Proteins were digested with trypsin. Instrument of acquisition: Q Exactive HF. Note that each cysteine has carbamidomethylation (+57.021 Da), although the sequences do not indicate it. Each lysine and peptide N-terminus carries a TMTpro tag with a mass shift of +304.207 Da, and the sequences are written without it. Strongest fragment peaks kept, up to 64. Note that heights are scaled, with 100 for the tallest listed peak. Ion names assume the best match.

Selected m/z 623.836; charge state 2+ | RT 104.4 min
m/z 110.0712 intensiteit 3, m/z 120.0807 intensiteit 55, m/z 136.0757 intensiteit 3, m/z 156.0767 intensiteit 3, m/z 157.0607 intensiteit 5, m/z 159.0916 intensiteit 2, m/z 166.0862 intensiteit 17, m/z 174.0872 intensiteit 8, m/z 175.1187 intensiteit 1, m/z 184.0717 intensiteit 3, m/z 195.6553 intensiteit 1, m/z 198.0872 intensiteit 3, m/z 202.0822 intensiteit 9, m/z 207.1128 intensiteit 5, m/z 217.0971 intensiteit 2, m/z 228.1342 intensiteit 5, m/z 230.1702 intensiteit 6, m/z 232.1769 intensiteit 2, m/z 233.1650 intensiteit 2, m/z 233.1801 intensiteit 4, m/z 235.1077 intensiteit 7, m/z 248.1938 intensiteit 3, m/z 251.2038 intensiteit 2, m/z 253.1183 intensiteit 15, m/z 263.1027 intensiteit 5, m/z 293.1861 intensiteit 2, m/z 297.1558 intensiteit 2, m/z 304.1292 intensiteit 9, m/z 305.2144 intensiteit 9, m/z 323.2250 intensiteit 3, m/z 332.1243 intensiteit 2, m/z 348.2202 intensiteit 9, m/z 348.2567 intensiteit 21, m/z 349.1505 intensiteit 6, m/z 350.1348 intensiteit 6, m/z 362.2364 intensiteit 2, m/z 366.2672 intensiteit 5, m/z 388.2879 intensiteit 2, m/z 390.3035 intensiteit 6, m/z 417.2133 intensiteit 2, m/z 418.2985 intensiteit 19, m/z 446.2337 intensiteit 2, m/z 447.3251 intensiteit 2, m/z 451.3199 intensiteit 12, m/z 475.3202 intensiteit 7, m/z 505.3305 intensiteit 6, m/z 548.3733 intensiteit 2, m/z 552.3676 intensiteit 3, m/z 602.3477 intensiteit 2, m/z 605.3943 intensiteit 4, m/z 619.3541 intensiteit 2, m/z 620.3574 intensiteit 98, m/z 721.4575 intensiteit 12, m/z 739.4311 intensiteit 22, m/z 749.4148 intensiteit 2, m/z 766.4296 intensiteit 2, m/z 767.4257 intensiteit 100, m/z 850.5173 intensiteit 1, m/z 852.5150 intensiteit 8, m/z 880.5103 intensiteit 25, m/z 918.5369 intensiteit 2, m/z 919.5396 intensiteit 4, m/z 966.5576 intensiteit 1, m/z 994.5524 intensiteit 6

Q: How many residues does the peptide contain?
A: 8 amino acid residues.

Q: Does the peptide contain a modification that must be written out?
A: No.

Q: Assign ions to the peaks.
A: 166.0862: y1+, 253.1183: y2+, 418.2985: b1+, 505.3305: b2+, 620.3574: b3+, 767.4257: b4+, 880.5103: b5+, 994.5524: b6+, 235.1077: y2-H2O+, 349.1505: y3-H2O+, 350.1348: y3-NH3+, 602.3477: b3-H2O+, 749.4148: b4-H2O+, 390.3035: a1+, 739.4311: a4+, 852.5150: a5+, 966.5576: a6+, 174.0872: int. NS-CO, 184.0717: int. NS-H2O, 202.0822: int. NS, 228.1342: int. LN, 263.1027: int. DF, 120.0807: immonium F, 305.2144: whole tag

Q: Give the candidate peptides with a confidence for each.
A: ISDFLNSF - 0.99

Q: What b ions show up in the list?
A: b1, b2, b3, b4, b5 and b6.

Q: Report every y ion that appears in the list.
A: y1 and y2.